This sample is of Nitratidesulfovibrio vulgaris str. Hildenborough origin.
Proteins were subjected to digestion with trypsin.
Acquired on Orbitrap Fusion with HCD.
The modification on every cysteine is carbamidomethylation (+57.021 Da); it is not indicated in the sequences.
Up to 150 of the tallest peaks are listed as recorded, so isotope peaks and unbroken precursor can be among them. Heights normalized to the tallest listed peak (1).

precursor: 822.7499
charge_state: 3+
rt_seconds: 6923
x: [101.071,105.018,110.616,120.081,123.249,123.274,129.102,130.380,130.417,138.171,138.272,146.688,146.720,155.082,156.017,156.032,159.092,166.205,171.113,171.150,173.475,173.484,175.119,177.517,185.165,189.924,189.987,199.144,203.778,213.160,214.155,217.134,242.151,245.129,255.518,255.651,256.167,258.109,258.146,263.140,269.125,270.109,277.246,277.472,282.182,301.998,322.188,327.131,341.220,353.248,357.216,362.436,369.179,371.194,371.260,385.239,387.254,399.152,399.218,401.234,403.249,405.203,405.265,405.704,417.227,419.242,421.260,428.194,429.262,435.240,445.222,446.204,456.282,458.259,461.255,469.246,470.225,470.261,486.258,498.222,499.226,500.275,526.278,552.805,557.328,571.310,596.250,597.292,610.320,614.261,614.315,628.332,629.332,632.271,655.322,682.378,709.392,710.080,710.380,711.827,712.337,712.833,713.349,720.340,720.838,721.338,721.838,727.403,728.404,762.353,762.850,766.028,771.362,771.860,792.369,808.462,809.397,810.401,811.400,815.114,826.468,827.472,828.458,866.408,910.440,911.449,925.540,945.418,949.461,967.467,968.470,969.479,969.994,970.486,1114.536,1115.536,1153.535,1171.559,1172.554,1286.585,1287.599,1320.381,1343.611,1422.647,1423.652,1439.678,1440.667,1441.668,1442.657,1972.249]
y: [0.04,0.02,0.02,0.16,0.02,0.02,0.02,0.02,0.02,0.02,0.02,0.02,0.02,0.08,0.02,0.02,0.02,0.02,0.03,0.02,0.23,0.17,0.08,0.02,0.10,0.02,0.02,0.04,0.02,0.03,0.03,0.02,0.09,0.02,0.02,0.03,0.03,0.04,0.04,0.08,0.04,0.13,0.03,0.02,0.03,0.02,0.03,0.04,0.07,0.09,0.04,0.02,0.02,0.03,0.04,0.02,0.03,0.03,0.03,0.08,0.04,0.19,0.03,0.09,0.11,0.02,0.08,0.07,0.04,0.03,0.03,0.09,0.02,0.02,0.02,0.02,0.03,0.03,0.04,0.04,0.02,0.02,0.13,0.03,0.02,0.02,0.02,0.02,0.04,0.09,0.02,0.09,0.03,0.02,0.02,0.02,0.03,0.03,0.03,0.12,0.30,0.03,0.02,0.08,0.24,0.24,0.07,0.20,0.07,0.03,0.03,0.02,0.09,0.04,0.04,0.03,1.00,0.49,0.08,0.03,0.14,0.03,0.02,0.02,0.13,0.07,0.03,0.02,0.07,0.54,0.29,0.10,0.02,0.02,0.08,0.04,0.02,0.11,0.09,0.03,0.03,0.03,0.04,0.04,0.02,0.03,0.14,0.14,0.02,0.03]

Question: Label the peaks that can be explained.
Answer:
ion	m/z
y1 +R	175.119
y2 +F	322.188
y4 +GF	526.278
y5 +E	655.322
y6 +G	712.337
y7 +P	809.397
y7++	405.203
y8 +T	910.440
y9 +G	967.467
y10 +F	1114.536
y11 +G	1171.559
y12 +N[Deamidated]	1286.585
y13 +G	1343.611
y14 +P	1440.667
y14++	720.838
y15++ +T	771.362
b2 +VL	213.160
b3 +Q	341.220
b4 +E	470.261
b5 +T	571.310
b6 +G	628.332
b7 +V	727.403
b8 +V	826.468
b9 +V	925.540
y7-NH3	792.369
y9-H2O	949.461
y11-H2O	1153.535
y14-H2O	1422.647
y14-H2O++	711.827
y15-H2O++	762.353
y15-NH3++	762.850
b6-H2O	610.320
b7-H2O	709.392
b7-NH3	710.380
b8-H2O	808.462
a2	185.165
PG internal	155.082
VV-CO internal	171.150
VV internal	199.144
LQ-CO internal	214.155
LQ internal	242.151
GVV internal	256.167
QE internal	258.109
TGV internal	258.146
PGN[Deamidated] internal	270.109
PGN[Deamidated]G internal	327.131
TGVV internal	357.216
LQE internal	371.194
immonium Q	101.071
immonium F	120.081
y7++ isotope	405.704
b6 isotope	629.332
y14++ isotope	721.338
y14++ 2nd isotope	721.838
b7 isotope	728.404
y15++ isotope	771.860
y7 isotope	810.401
y7 2nd isotope	811.400
b8 isotope	827.472
y8 isotope	911.449
y9 isotope	968.470
y9 2nd isotope	969.479
y9 3rd isotope	970.486
y10 isotope	1115.536
y11 isotope	1172.554
y12 isotope	1287.599
y14-H2O isotope	1423.652
y14 isotope	1441.668

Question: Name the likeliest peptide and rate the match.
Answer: VLQETGVVVTPGN[Deamidated]GFGTPGEGFFR (almost certain)

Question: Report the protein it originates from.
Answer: LL-diaminopimelate aminotransferase (dapL, Q72BI1), residues 345 to 368.

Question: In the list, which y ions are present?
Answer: y1, y2, y4, y5, y6, y7, y8, y9, y10, y11, y12, y13, y14 and y15.

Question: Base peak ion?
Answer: The annotation at m/z 809.397 is y7, which stands for the last 7 residues (PGEGFFR), charge 1+.